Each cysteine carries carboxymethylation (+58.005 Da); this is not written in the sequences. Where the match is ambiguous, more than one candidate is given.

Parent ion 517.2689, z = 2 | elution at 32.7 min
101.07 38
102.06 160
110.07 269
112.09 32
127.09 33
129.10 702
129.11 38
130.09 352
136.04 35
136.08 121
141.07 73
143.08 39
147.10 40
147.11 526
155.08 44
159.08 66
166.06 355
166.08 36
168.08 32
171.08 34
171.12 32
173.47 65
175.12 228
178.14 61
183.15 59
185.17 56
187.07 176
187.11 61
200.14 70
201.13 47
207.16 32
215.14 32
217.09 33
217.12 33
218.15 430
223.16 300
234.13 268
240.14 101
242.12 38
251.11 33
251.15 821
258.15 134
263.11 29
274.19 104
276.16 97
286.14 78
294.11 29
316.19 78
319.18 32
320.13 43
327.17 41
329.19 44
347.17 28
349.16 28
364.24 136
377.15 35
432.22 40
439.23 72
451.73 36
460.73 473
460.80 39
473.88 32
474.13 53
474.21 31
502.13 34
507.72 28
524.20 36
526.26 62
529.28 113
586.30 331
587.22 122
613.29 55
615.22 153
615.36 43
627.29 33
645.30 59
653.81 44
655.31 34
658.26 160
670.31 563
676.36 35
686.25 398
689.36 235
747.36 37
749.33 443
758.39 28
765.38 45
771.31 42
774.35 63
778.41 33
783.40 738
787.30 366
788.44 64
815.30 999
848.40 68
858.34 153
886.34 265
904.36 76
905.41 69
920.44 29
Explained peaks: b_2 = 251.15, y_7 = 783.40, y_1-H2O = 129.10, y_6 = 670.31, y_1 = 147.11, y_8++ = 460.73, y_1-NH3 = 130.09, a_2 = 223.16, imm(H) = 110.07, imm(E) = 102.06, b_3 = 364.24, y_2-H2O = 258.15, imm(Y) = 136.08, y_2 = 276.16, y_3 = 439.23, y_4 = 526.26, y_5 = 613.29, y_7-H2O = 765.38, y_8-H2O++ = 451.73, b_7 = 758.39
Candidate peptides:
  IHIGSSYEK (very high, 99%)
Modified residues: none
Calculated monoisotopic mass: 1032.5240 Da
Mass error: -0.7 ppm
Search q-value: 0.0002
Neutral mass: 1032.523 Da
Order taken from the database: none

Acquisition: The sample under study is from Sus scrofa. Proteolysis: trypsin. The experiment used Orbitrap Fusion as its mass spectrometer.